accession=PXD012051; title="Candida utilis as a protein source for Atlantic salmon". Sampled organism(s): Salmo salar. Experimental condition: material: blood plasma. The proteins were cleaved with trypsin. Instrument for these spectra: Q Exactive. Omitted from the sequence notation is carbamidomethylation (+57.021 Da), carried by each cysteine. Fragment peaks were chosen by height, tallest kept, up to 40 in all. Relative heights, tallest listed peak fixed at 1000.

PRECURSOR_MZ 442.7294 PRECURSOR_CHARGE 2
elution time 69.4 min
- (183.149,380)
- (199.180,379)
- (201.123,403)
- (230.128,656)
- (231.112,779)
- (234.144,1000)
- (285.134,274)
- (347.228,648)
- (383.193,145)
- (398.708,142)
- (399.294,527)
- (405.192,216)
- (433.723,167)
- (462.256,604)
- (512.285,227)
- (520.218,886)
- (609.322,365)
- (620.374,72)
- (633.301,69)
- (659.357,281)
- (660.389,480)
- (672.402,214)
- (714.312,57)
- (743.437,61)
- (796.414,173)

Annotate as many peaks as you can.
234.14  y2 +SK
347.23  y3 +L
462.26  y4 +D
609.32  y5 +F
405.19  b3-18
520.22  b4-18
633.30  b5-18
433.72  prec-18^2+
201.12  internal LS

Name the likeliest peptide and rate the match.
1. QFFDLSK (99%)

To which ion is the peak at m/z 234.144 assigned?
The ion at m/z 234.144 is y2, corresponding to the last 2 residues (SK), charge 1+.

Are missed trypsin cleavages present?
No.